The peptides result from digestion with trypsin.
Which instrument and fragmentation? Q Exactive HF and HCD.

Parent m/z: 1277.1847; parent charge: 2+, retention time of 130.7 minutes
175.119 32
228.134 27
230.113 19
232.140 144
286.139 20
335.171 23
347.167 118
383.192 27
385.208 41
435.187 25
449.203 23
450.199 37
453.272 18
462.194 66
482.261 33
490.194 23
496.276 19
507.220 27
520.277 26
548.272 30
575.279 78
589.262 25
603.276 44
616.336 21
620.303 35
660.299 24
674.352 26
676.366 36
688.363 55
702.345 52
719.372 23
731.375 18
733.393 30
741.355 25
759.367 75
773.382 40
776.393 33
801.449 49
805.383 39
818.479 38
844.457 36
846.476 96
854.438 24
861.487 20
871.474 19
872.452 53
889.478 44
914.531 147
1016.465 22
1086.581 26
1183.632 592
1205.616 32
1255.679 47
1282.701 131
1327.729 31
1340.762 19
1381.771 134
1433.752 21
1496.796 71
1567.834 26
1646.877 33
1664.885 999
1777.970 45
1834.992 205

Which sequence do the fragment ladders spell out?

Precursor m/z 1277.1847 at 2+ works out to 2552.355 Da neutral mass.

From a start of water plus a proton (19.018), the y ions read from the C-terminal end:
y1 175.119: +156.101 = R
y2 232.140: +57.021 = G
y3 347.167: +115.027 = D
y4 462.194: +115.027 = D
y5 575.279: +113.085 = L/I
y6 688.363: +113.084 = L/I
y7 801.449: +113.086 = L/I
y8 914.531: +113.082 = L/I
y10 1086.581: +172.050 = maybe D + G; order not shown
y11 1183.632: +97.051 = P
y12 1282.701: +99.069 = V
y13 1381.771: +99.070 = V
y14 1496.796: +115.025 = D
y15 1567.834: +71.038 = A
y16 1664.885: +97.051 = P
y17 1777.970: +113.085 = L/I
y18 1834.992: +57.022 = G
The last y ion falls 718.37 short of MH+, which corresponds to a stretch that the mass alone does not identify

b ladder as read from the N-terminus, with a proton (1.007) as the base:
b? 385.208: +384.201 = a stretch that the mass alone does not identify
b? 548.272: +163.064 = Y
b? 719.372: +171.100 = K(+43.01)
b? 776.393: +57.021 = G
b? 889.478: +113.085 = L/I

Together the steps give [gap 384.201]YK(carb)GLPADVVP[gap 172.050]LLLLDDGR, with each open stretch written as its mass. L stands for leucine or isoleucine, which have the same mass.

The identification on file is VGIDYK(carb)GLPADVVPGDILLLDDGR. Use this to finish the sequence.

384.201 Da is VGID, whose residues add up to 384.201.
172.050 Da is GD, whose residues add up to 172.048.
Peptide mass: 2552.349 Da (calculated).

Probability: 90%
Fragment annotation: y1 175.119, y2 232.140, GID internal 286.139, YK(carb) internal 335.171, y3 347.167, PADV internal 383.192, b4 385.208, GIDY internal 449.203, DYK(carb) internal 450.199, y4 462.194, PADVV internal 482.261, PGDIL internal 496.276, DYK(carb)G internal 507.220, a5 520.277, b5 548.272, y5 575.279, y6 688.363, b6-NH3 702.345, b6 719.372, b7-NH3 759.367, b7 776.393, y7 801.449, a8 861.487, b8-H2O 871.474, b8-NH3 872.452, b8 889.478, y8 914.531, y10 1086.581, y11 1183.632, y12 1282.701, y13 1381.771, y14 1496.796, y15 1567.834, y16-H2O 1646.877, y16 1664.885, y17 1777.970, y18 1834.992